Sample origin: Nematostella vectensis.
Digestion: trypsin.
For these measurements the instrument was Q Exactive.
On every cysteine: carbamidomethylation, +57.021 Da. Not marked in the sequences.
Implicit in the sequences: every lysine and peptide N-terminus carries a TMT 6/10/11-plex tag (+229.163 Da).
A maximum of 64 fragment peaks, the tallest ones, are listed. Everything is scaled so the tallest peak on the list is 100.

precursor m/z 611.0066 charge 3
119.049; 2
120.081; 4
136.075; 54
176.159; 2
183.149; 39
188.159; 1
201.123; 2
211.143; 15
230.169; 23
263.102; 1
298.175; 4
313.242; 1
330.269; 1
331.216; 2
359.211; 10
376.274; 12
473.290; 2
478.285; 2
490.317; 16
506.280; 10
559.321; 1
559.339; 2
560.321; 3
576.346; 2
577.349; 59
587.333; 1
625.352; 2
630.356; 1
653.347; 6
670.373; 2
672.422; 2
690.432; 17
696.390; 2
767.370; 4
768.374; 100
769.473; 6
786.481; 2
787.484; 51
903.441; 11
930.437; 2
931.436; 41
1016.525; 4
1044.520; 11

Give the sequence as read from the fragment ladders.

The precursor has m/z 611.0066 and charge 3+, which gives a neutral mass of 1829.998 Da.

From the C-terminus, the y series, with water plus one proton (19.018) as its origin:
y1 376.274: +357.256 = K(+229.16)
y2 490.317: +114.043 = N
y3 577.349: +87.032 = S
y4 690.432: +113.083 = L/I
y5 787.484: +97.052 = P
Taking the last y ion from MH+ leaves 1043.52 = a stretch that the mass alone does not identify

b ladder, read from the N-terminal end, beginning with a proton (1.007):
b1 359.211: +358.204 = E with the terminal +229.16
b2 506.280: +147.069 = F
b3 653.347: +147.067 = F
b4 768.374: +115.027 = D
b5 931.436: +163.062 = Y
b6 1044.520: +113.084 = L/I

The spectrum is assigned to EFFDYLPLSNK, calculated mass 1829.997 Da. Telling L from I takes more than these masses.

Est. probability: 0.99
Annotated peaks:
immonium F	120.081
immonium Y	136.075
int. LP-CO	183.149
int. LS	201.123
int. LP	211.143
intact tag	230.169
int. FD	263.102
int. PLS	298.175
a_1+	331.216
b_1+	359.211
y_1+	376.274
y_2-NH3+	473.290
a_2+	478.285
y_2+	490.317
b_2+	506.280
y_3-H2O+	559.339
y_3-NH3+	560.321
y_3+	577.349
a_3+	625.352
b_3+	653.347
y_4-H2O+	672.422
y_4+	690.432
b_4+	768.374
y_5-H2O+	769.473
y_5+	787.484
a_5+	903.441
b_5+	931.436
a_6+	1016.525
b_6+	1044.520